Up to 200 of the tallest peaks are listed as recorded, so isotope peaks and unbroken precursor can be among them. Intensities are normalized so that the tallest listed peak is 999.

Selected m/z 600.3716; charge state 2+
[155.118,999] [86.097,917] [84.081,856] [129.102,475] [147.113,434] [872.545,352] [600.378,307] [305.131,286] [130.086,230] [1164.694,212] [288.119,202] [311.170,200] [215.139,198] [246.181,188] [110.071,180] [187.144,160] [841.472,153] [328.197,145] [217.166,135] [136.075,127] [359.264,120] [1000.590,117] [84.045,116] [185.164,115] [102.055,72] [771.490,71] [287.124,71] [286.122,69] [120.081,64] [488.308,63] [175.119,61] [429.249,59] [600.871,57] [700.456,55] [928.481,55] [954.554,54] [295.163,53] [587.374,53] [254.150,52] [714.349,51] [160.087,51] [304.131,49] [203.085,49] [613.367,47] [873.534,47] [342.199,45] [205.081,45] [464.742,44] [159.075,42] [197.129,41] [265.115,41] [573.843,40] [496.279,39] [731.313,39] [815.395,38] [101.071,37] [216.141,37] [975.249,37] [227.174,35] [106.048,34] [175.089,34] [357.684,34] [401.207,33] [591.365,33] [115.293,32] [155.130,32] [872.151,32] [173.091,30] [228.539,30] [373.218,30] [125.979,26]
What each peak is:
* 147.113 = y1
* 246.181 = y2
* 587.374 = y5
* 700.456 = y6
* 1000.590 = y9
* 401.207 = b4
* 613.367 = b6
* 954.554 = b9
* 129.102 = y1-H2O
* 130.086 = y1-NH3
* 373.218 = a4
* 591.365 = precursor-H2O^2
* 342.199 = int LVQ[Deamidated]
* 84.081 = immonium K-NH3
* 86.097 = immonium L/I
Rank 1: KANSVLLVQ[Deamidated]VK - 25% or KANSVLLVVQ[Deamidated]K - 25% or other - 50%
Precursor neutral mass: 1198.729 Da

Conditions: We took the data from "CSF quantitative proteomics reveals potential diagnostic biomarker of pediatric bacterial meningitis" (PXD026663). The sample material stems from Homo sapiens. The proteins were cleaved with trypsin. The peptides were measured on Q Exactive. Charge deconvolution was applied to those fragments whose charge was readable.